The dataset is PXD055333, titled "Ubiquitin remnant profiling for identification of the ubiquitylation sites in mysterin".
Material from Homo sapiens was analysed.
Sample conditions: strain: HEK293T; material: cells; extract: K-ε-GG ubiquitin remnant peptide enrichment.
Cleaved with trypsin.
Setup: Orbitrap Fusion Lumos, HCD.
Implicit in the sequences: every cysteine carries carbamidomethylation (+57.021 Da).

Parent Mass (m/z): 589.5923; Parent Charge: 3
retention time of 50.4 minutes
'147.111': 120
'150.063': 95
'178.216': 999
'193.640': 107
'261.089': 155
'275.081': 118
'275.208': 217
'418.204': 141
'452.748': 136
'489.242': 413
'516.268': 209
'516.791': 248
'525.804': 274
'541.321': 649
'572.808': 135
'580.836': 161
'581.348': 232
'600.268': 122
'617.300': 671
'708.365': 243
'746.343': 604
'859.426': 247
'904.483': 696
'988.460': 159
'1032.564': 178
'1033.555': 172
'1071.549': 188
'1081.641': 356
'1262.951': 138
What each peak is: 418.204 (y3) | 489.242 (y4) | 617.300 (y5) | 746.343 (y6) | 859.426 (y7) | 988.460 (y8) | 275.081 (b2) | 600.268 (y5-17)
Top candidate: CNMK(gg)MELEQANER - firm
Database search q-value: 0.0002; From protein: Chromodomain Y-like protein (CDYL, Q9Y232); Protein's organism: Homo sapiens; Neutral mass: 1765.755 Da; Order not shown by the fragments: C1-N2, M3-M5, N11-R13